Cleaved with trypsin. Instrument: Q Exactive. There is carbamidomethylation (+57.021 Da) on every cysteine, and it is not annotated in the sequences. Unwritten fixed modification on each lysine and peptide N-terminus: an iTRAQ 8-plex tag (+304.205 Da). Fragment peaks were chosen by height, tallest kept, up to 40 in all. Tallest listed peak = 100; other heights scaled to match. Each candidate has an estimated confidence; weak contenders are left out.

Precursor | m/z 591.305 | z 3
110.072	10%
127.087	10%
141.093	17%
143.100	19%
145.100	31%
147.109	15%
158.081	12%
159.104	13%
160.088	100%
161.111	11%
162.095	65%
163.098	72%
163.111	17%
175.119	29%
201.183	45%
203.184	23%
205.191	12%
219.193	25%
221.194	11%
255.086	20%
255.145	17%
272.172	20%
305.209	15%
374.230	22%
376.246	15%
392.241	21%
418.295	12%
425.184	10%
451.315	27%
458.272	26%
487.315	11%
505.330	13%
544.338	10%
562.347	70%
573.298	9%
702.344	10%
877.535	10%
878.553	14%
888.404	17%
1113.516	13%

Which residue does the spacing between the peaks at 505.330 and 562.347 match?
Observed 57.017, residue mass 57.021, matched to glycine (G).

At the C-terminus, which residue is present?
R (arginine).

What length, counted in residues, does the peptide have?
The peptide has 14 residues.

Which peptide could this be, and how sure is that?
1. SLGPPQGEEDSVPR (prob. 99%)

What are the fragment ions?
175.119 [y1], 272.172 [y2], 458.272 [y4], 573.298 [y5], 702.344 [y6], 888.404 [y8], 1113.516 [y10], 392.241 [b1], 505.330 [b2], 562.347 [b3], 255.145 [y2-NH3], 487.315 [b2-H2O], 544.338 [b3-H2O]

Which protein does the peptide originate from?
DNA-dependent protein kinase catalytic subunit (PRKDC, P78527), residues 2107 to 2120.